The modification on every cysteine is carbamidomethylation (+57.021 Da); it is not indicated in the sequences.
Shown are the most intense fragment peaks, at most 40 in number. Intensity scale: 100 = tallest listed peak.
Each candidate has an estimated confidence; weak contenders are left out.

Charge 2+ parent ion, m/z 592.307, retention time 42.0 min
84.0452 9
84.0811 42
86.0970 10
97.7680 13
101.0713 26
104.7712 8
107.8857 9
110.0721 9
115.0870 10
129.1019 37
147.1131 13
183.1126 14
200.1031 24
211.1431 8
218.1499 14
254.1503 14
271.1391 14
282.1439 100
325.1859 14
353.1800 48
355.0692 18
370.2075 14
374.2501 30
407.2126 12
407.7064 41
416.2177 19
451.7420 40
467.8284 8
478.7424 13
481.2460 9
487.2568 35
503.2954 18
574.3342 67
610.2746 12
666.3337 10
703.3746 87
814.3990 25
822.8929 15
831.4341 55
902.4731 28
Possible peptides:
#1 [Gln->pyro-Glu]-QVAAQEAERAK	99%
Chemical formula: C49H82N16O18
Calculated mass: 1182.5993 Da
Matched intensity: 88%
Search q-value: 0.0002
Fragment ions: 84.0452 [a1] | 84.0811 [imm(K-NH3)] | 101.0713 [imm(Q)] | 129.1019 [y1-H2O] | 147.1131 [y1] | 183.1126 [a2] | 200.1031 [internal AQ] | 218.1499 [y2] | 254.1503 [a3] | 271.1391 [internal AAQ] | 282.1439 [b3] | 325.1859 [a4] | 353.1800 [b4] | 370.2075 [internal VAAQ] | 374.2501 [y3] | 407.2126 [y7-H2O++] | 407.7064 [y7-NH3++] | 416.2177 [y7++] | 451.7420 [y8++] | 478.7424 [y9-NH3++] | 481.2460 [b5] | 487.2568 [y9++] | 503.2954 [y4] | 574.3342 [y5] | 610.2746 [b6] | 703.3746 [y6] | 814.3990 [y7-NH3] | 831.4341 [y7] | 902.4731 [y8]

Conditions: Species of origin: Arabidopsis thaliana. Recorded for this sample: material: flowers, immunoprecipitated. Protease: trypsin. Acquisition instrument: Q Exactive.